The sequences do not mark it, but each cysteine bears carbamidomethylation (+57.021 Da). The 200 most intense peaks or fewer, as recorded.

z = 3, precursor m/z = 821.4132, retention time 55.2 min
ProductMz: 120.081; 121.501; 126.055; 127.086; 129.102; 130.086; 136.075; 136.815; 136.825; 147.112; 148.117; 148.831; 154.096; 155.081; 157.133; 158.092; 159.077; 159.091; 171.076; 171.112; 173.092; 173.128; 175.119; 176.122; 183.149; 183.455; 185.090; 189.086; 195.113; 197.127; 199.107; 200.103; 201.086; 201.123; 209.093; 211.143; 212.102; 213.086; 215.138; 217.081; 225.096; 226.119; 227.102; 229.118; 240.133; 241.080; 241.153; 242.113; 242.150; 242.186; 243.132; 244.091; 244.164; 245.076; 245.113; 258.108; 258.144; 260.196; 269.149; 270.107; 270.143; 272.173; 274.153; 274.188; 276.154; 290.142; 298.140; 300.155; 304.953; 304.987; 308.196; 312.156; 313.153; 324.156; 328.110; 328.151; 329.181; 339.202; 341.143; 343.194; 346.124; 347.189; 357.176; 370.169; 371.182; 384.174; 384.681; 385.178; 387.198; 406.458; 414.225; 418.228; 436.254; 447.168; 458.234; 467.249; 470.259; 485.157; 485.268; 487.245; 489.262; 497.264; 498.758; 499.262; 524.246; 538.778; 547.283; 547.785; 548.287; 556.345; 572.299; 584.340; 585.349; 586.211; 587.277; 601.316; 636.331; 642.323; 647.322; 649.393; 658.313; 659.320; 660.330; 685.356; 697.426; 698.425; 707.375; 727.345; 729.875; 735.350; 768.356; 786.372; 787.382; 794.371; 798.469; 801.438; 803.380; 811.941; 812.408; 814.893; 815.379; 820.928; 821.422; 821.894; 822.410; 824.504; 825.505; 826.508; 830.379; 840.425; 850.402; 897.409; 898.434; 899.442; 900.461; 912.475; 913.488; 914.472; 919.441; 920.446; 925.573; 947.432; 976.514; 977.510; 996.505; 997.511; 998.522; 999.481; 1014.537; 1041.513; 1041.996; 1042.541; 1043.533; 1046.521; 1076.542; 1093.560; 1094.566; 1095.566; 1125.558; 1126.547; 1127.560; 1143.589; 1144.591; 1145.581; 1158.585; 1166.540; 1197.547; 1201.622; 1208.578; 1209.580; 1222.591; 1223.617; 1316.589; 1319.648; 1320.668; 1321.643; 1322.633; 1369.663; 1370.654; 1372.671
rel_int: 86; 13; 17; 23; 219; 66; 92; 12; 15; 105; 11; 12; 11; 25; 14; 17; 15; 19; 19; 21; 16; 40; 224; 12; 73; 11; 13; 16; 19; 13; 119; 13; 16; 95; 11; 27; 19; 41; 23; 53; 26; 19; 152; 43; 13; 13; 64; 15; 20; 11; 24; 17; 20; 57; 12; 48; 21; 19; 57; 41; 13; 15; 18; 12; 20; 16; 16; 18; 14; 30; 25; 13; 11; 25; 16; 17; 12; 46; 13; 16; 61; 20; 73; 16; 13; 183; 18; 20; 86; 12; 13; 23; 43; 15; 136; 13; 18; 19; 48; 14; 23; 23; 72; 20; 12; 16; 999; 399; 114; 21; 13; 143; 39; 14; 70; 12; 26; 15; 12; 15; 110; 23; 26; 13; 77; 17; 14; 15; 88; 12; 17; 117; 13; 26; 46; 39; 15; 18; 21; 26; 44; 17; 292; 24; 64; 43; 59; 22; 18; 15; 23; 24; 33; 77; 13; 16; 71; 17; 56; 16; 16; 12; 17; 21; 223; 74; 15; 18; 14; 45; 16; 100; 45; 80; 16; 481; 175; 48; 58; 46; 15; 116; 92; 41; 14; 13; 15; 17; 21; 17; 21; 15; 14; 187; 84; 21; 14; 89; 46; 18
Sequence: KVDAAVLTDETPEPPLQAEAPDR
P(correct): 99%
Monoisotopic mass: 2461.2336 Da
Mass error: -6.4 ppm
Cleavages seen: 19 of 22
Species: Mus musculus
Measured neutral mass: 2461.218 Da
Residues the ladder does not order: K1-D3
Marked peaks:
ion	m/z
y_1	175.12
y_2	290.14
y_3	387.20
y_4	458.23
y_5	587.28
y_6	658.31
y_7	786.37
y_8	899.44
y_9	996.51
y_9^2+	498.76
y_10	1093.56
y_10^2+	547.28
y_11	1222.59
y_12	1319.65
y_12^2+	660.33
b_3	343.19
b_5	485.27
b_6	584.34
b_7	697.43
b_8	798.47
b_9	913.49
b_10	1042.54
b_11	1143.59
b_11^2+	572.30
b_13	1369.66
y_1-NH3	158.09
y_3-NH3	370.17
y_7-H2O	768.36
y_7-H2O^2+	384.68
y_10-NH3	1076.54
y_10-NH3^2+	538.78
y_22-H2O^2+	1158.59
b_2-NH3	211.14
b_4-NH3^2+	199.11
b_11-H2O	1125.56
b_11-NH3	1126.55
b_12-NH3	1223.62
a_6	556.35
a_10	1014.54
internal AV	171.11
internal AE-CO	173.09
internal PD-CO	185.09
internal TD-CO	189.09
internal PP	195.11
internal LT-H2O	197.13
internal QA	200.10
internal AE	201.09
internal PE-H2O	209.09
internal PD	213.09
internal LT	215.14
internal TD	217.08
internal PE	227.10
internal LQ	242.15
internal DE	245.08
internal DAA	258.11
internal EAP	298.14
internal PPL	308.20
internal PEP	324.16
internal TDE-H2O	328.11
internal ETP	328.15
internal PLQ	339.20
internal TDE	346.12
internal VDAA	357.18
internal PPLQ	436.25
internal TDET	447.17
internal PPLQAE	636.33
y_1 iso1	176.12
y_9^2+ iso1	499.26
y_10^2+ iso1	547.79
y_10^2+ iso2	548.29
b_6 iso1	585.35
y_6 iso1	659.32
b_7 iso1	698.43
y_7 iso1	787.38
y_9 iso1	997.51
y_9 iso2	998.52
y_10 iso1	1094.57
y_10 iso2	1095.57
b_11-NH3 iso1	1127.56
b_11 iso1	1144.59

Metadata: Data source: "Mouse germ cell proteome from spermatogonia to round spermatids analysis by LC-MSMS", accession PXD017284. The sample comes from Mus musculus. Sample conditions: material: male germ cells; fraction: fraction 1. Cleavage enzyme: trypsin. Measured on Q Exactive HF (HCD).